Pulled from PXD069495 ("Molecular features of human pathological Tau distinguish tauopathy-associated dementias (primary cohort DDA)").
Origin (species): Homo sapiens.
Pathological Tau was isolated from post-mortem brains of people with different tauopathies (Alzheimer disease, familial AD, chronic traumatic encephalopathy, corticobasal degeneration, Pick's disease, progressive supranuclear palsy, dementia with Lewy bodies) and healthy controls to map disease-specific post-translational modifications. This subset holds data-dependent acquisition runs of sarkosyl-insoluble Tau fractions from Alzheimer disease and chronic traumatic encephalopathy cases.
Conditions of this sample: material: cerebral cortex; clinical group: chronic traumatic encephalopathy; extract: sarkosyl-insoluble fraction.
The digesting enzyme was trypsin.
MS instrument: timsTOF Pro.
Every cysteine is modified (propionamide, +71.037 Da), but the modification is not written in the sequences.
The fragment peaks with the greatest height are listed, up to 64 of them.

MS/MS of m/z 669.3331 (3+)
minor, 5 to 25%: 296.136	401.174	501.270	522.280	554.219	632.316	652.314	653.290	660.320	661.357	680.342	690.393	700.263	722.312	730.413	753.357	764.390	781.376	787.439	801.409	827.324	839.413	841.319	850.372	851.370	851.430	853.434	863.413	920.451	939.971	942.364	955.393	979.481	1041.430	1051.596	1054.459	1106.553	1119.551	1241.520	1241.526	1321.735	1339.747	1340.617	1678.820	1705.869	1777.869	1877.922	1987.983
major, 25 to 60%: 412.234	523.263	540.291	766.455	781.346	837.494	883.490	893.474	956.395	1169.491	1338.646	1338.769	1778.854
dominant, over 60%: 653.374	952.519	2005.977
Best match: GAVTGHEECVDALLQHGAK
Estimated confidence: 0.99
Modifications: only the fixed ones
Chemical formula: C84H136N26O29S
Monoisotopic mass: 2004.9687 Da
Precursor mass error: +4.4 ppm
Bond coverage: 13 of 18
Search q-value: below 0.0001
Protein's organism: Homo sapiens
Order not shown by the fragments: G1-A2, G5-H6, H16-K19
What each peak is:
412.234,y(4)
540.291,y(5)
653.374,y(6)
766.455,y(7)
837.494,y(8)
952.519,y(9)
1051.596,y(10)
839.413,y(15)^2
1778.854,y(16)
1877.922,y(17)
523.263,b(6)
652.314,b(7)
781.346,b(8)
955.393,b(9)
1054.459,b(10)
1169.491,b(11)
753.357,a(8)
2005.977,precursor
296.136,int. TGH